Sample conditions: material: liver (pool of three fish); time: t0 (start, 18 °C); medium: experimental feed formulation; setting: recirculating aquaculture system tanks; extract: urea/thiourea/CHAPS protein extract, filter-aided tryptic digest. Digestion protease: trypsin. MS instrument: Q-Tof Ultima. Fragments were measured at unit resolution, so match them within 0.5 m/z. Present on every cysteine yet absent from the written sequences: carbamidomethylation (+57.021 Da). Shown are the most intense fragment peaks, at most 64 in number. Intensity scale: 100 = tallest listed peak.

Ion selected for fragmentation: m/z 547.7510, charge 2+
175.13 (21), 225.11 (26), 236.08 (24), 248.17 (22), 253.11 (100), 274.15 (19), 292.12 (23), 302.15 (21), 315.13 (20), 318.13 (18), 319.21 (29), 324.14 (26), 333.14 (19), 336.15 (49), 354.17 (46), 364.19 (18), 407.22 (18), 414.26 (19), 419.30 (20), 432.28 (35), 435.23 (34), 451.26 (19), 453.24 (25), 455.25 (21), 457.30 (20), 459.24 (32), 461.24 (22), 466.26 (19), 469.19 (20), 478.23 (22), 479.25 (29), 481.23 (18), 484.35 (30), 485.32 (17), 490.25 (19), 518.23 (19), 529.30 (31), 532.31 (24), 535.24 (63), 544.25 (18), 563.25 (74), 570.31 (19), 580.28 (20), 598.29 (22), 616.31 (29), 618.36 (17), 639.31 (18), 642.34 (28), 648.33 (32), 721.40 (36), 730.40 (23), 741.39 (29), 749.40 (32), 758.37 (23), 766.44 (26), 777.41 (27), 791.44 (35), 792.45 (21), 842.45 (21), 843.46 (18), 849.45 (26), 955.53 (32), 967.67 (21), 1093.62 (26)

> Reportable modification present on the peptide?
No reportable modification.

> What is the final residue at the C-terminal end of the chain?
K (lysine).

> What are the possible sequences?
  DHTVYCATK | 0.99

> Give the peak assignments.
- 248.17: y2
- 319.21: y3
- 479.25: y4
- 642.34: y5
- 741.39: y6
- 842.45: y7
- 490.25: y8++
- 253.11: b2
- 354.17: b3
- 453.24: b4
- 616.31: b5
- 302.15: y3-NH3
- 461.24: y4-H2O
- 336.15: b3-H2O
- 435.23: b4-H2O
- 598.29: b5-H2O
- 758.37: b6-H2O
- 225.11: a2

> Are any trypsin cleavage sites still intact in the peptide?
No missed cleavages.

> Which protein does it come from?
Dicarbonyl/L-xylulose reductase (DCXR, A0A671V8J5), residues 150 to 158.

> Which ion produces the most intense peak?
Assignment for m/z 253.11: b2, i.e. the first 2 residues (DH), charge 1+.